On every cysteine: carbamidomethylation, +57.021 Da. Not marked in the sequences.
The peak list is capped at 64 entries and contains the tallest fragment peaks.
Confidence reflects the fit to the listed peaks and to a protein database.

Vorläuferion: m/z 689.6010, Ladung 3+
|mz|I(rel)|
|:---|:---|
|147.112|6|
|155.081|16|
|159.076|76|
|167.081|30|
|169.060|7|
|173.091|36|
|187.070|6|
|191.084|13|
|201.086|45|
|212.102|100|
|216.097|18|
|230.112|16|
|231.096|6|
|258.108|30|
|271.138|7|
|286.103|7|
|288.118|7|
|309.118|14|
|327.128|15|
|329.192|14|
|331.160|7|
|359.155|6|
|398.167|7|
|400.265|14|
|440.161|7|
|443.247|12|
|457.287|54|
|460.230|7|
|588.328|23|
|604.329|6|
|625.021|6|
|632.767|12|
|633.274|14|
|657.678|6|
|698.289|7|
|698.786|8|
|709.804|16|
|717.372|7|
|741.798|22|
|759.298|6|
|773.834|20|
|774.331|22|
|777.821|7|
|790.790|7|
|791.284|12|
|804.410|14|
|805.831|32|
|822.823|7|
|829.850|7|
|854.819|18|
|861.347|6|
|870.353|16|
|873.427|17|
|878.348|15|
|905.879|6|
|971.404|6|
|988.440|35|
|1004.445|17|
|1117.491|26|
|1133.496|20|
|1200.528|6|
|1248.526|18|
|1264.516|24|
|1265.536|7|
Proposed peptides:
1. ASAEGASMM(ox)EDS(ph)SEMGPRK (prob. 0.70)
2. ASAEGASM(ox)MEDS(ph)SEMGPRK (prob. 0.20)
3. ASAEGASMM(ox)EDSS(ph)EMGPRK (prob. 0.05)
Localization is not certain.
Observed mass: 2065.781 Da
Marked peaks (best match): y1 at 147.112; int(GP) at 155.081; b2 at 159.076; int(EG-H2O) at 169.060; int(AE-CO) at 173.091; int(EG) at 187.070; int(AE) at 201.086; b3-H2O at 212.102; int(GAS) at 216.097; b3 at 230.112; int(AEG) at 258.108; int(SAE) at 288.118; a4 at 331.160; b4 at 359.155; b5-H2O at 398.167; y3 at 400.265; y4 at 457.287; y5 at 588.328; y11-H3PO4^2+ at 632.767; y11-H3PO4^2+ M+1 at 633.274; y12-H3PO4^2+ at 698.289; y12-H3PO4^2+ M+1 at 698.786; y6 at 717.372; y13-H3PO4^2+ at 741.798; y13^2+ at 790.790; y13^2+ M+1 at 791.284; y7 at 804.410; y15-H3PO4^2+ at 805.831; y15-CH4SO^2+ at 822.823; y15^2+ at 854.819; y16-H3PO4^2+ at 870.353; y8-H3PO4 at 873.427; y17-H3PO4^2+ at 905.879; y8 at 971.404; y9-H3PO4 at 988.440; y10-H3PO4 at 1117.491; y11-H3PO4 at 1264.516; y11-H3PO4 M+1 at 1265.536

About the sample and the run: The biological material was derived from Xenopus tropicalis. Sample details: material: whole embryo lysate, soluble fraction; genotype: wild type; treatment: uninjected control; time: stage 11.5. The mass spectrometer was LTQ Orbitrap Elite.